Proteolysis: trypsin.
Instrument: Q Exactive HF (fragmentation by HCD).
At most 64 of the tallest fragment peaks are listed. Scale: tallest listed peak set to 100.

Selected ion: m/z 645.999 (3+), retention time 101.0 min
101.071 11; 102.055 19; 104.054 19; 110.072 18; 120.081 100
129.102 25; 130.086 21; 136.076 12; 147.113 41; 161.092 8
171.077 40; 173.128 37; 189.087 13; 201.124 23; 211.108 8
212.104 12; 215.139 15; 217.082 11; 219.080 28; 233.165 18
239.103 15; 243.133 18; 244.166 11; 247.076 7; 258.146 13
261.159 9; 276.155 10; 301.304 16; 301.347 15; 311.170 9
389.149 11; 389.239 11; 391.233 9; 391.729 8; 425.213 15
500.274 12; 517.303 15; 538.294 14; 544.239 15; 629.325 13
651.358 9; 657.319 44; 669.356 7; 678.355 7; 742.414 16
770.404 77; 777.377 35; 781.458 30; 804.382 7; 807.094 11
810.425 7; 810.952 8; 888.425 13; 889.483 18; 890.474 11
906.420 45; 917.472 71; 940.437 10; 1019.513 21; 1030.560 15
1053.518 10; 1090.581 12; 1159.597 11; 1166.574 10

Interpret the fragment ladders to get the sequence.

Precursor record: m/z 645.999 | charge 3+ | neutral mass 1934.975 Da.

y-ion series, C-terminus onward, starting at 19.018 (water plus a proton):
y1 147.113: +128.095 = K
y2 276.155: +129.042 = E
y3 389.239: +113.084 = L/I
y4 517.303: +128.064 = Q
y6 777.377: +260.074 = possibly E + M (order not shown)
y7 906.420: +129.043 = E
y8 1019.513: +113.093 = L/I
y9 1166.574: +147.061 = F
Interval from the last y ion to the full peptide (MH+): 769.41 = a gap of unknown composition

Here is the b series, read from the N-terminus and starting from a proton (1.007):
b? 544.239: +543.232 = a gap of unknown composition
b? 657.319: +113.080 = L/I
b? 770.404: +113.085 = L/I
b? 917.472: +147.068 = F
b? 1030.560: +113.088 = L/I
b? 1159.597: +129.037 = E

Partial sequence: <gap 543.232>LLFLE<gap 260.074>QLEK. I and L are not distinguished.

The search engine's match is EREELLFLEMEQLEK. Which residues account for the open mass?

Gap 543.232 -> EREE (543.229)
Gap 260.074 -> ME (260.083)
Whole peptide: calculated 1934.966 Da, measured 1934.975.

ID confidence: highly likely, 90%
Fragment annotation:
  101.071 Imm-Q
  102.055 a1
  104.054 Imm-M
  120.081 Imm-F
  129.102 y1-18
  130.086 y1-17
  147.113 y1
  215.139 int(EL-28)
  233.165 int(LF-28)
  243.133 int(EL)
  258.146 y2-18
  261.159 int(LF)
  276.155 y2
  389.149 int(MEQ)
  389.239 y3
  500.274 y4-17
  517.303 y4
  544.239 b4
  629.325 a5
  657.319 b5
  770.404 b6
  777.377 y6
  906.420 y7
  917.472 b7
  1019.513 y8
  1030.560 b8
  1159.597 b9
  1166.574 y9